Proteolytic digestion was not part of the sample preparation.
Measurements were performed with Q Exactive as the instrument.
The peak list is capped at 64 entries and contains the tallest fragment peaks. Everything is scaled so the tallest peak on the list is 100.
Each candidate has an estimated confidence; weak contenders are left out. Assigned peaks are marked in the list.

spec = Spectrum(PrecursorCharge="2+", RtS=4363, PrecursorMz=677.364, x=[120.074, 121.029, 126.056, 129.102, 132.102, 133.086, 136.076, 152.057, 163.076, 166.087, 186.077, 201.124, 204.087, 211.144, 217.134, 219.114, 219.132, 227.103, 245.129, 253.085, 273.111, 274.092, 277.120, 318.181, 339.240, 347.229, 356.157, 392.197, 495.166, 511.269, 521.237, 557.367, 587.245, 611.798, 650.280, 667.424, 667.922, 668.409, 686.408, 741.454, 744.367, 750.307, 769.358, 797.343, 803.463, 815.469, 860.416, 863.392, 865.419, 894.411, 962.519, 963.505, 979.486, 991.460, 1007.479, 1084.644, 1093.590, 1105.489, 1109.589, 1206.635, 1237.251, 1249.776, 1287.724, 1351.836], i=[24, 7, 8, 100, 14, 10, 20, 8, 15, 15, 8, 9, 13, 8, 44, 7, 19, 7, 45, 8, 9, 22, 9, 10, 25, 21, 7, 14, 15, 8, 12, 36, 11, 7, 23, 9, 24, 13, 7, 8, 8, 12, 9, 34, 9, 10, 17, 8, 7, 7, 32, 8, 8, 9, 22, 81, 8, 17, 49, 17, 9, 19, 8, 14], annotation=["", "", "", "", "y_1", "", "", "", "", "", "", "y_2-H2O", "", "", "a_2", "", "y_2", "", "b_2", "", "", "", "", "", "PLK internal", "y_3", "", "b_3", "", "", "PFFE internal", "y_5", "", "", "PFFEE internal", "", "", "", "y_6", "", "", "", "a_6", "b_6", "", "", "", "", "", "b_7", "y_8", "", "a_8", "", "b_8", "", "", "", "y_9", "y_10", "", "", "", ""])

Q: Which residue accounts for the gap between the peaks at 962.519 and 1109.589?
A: They sit 147.070 apart, and that matches phenylalanine (F) (residue mass 147.068).

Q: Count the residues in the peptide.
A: The peptide is 11 residues long.

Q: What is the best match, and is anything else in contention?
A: FPFFEEPLKSL
ID confidence: 99%

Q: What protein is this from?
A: Dimethylaniline monooxygenase [N-oxide-forming] 4 (FMO4, P31512), residues 334 to 344.

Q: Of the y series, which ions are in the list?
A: y1, y2, y3, y5, y6, y8, y9 and y10.

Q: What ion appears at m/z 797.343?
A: m/z 797.343, ion b_6, the first 6 residues (FPFFEE), charge 1+.